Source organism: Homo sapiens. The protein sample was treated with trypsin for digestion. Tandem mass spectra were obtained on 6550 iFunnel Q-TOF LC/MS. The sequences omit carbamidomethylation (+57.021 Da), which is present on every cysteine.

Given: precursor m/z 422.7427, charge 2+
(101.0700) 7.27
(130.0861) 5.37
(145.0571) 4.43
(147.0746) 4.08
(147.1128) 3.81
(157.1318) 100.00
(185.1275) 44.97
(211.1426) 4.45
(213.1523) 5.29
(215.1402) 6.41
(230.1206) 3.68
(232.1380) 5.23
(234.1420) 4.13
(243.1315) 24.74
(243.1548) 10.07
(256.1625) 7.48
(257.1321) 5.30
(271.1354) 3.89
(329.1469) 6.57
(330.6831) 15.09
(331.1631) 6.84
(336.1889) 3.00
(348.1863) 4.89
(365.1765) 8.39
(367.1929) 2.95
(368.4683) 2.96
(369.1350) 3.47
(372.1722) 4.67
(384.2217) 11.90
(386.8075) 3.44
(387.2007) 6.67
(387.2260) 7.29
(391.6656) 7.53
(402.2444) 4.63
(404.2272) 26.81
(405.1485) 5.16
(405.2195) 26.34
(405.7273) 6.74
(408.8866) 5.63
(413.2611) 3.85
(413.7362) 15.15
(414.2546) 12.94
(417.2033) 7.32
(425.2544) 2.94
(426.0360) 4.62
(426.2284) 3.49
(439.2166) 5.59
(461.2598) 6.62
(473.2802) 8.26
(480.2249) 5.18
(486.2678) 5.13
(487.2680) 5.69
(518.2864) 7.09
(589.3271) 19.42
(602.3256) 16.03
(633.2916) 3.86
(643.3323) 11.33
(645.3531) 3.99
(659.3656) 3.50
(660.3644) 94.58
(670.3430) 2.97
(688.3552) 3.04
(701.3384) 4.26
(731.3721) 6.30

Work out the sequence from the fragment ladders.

Precursor: m/z 422.7427; charge: 2+; neutral mass: 843.471 Da.

y series read C-terminus first; origin at water plus a proton (19.018):
y1 147.1128: +128.0950 = K
y2 234.1420: +87.0292 = S
y3 348.1863: +114.0443 = N
y5 589.3271: +241.1408 = perhaps L/I + Q (order unknown)
y6 660.3644: +71.0373 = A
From the final y ion to the full peptide (MH+): 184.11 = perhaps A + L/I (order unknown)

b ladder, starting at 1.007 for a proton, read from the N-terminus:
b2 185.1275: +184.1202 = perhaps A + L/I (order unknown)
b3 256.1625: +71.0350 = A
b4 384.2217: +128.0592 = Q

Between the cleavages of b 384.2217 and y 348.1863, by the precursor mass: 113.08 = L/I

Putting the steps together: {184.1202}AQLNSK. This is not a full sequence. Each L may be isoleucine.

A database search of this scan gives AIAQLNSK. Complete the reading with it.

AI accounts for the 184.1202 gap (calc. 184.121).
Calculated mass 843.481 Da; observed 843.471 Da.

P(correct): 90%
Peak annotations: y1 147.1128 | y2 234.1420 | y3 348.1863 | y5 589.3271 | y6 660.3644 | y6++ 330.6831 | y7++ 387.2260 | b2 185.1275 | b3 256.1625 | b4 384.2217 | y1-NH3 130.0861 | y3-NH3 331.1631 | y6-NH3 643.3323 | b4-NH3 367.1929 | a2 157.1318 | precursor-H2O++ 413.7362 | imm. Q 101.0700